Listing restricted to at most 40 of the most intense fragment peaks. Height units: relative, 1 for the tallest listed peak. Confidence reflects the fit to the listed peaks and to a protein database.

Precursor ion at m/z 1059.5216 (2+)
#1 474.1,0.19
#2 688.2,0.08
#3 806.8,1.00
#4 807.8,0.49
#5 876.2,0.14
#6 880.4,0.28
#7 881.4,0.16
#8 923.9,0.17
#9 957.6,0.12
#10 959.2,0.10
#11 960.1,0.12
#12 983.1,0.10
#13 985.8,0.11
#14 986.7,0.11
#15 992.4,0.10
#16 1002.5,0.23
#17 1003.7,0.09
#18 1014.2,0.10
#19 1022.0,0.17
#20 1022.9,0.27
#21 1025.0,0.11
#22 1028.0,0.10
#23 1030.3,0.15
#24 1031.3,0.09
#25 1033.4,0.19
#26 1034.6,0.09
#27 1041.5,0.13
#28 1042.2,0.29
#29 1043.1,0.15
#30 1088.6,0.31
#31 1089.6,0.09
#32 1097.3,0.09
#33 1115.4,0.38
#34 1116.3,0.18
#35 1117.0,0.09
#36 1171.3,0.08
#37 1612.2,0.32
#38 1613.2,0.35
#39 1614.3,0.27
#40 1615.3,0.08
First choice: SLASFPQGC[+57.0215]FFSTTIGELR
Match confidence: 90%
Molecular formula: C95H144N24O29S; Precursor error: +1.6 ppm; Precursor neutral mass: 2117.029 Da; Stretches of unproven order: S1-L2, P6-F11, S12-T13, T14-I15, G16-R19
Peak assignments:
#1 474.1,0.19 y4
#2 688.2,0.08 y6
#3 806.8,1.00 y14++
#4 807.8,0.49 ?
#5 876.2,0.14 y8
#6 880.4,0.28 y15++
#7 881.4,0.16 ?
#8 923.9,0.17 y16++
#9 957.6,0.12 ?
#10 959.2,0.10 y17++
#11 960.1,0.12 ?
#12 983.1,0.10 ?
#13 985.8,0.11 ?
#14 986.7,0.11 ?
#15 992.4,0.10 ?
#16 1002.5,0.23 ?
#17 1003.7,0.09 ?
#18 1014.2,0.10 ?
#19 1022.0,0.17 ?
#20 1022.9,0.27 ?
#21 1025.0,0.11 ?
#22 1028.0,0.10 ?
#23 1030.3,0.15 ?
#24 1031.3,0.09 ?
#25 1033.4,0.19 ?
#26 1034.6,0.09 ?
#27 1041.5,0.13 ?
#28 1042.2,0.29 ?
#29 1043.1,0.15 ?
#30 1088.6,0.31 ?
#31 1089.6,0.09 ?
#32 1097.3,0.09 ?
#33 1115.4,0.38 ?
#34 1116.3,0.18 ?
#35 1117.0,0.09 ?
#36 1171.3,0.08 ?
#37 1612.2,0.32 ?
#38 1613.2,0.35 ?
#39 1614.3,0.27 ?
#40 1615.3,0.08 ?

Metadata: The sample was digested using trypsin. Which fragmentation method? CID. MS2 resolution: low (0.5 m/z tolerance).